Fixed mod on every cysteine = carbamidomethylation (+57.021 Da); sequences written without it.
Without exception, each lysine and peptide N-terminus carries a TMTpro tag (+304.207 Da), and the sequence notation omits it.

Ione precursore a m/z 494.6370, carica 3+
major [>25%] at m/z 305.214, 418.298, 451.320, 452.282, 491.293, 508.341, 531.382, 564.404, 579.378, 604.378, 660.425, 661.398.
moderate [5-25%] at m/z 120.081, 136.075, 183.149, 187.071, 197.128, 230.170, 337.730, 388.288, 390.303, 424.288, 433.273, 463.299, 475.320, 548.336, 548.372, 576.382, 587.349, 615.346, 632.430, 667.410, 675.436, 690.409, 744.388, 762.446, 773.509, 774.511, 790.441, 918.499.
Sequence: WLGEQLK, probability 0.99
PTMs: only the fixed ones
Molecular formula: C57[13C]14H114N12[15N]4O17
Calculated monoisotopic mass: 1480.8899 Da
Precursor mass error: -0.5 ppm
Bond coverage: 6 of 6
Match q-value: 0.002
Order not fixed by the main ion series: none
Explained peaks:
305.214 cleaved tag
451.320 y1
463.299 a1
491.293 b1
564.404 y2
576.382 a2
604.378 b2
661.398 b3
675.436 y3-NH3
762.446 a4
790.441 b4
918.499 b5

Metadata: The specimen is from Mus musculus. The sample: material: chondrocytes; extract: total protein (unenriched); fraction: 04. Digestion enzyme: trypsin. These spectra were measured on Orbitrap Fusion Lumos.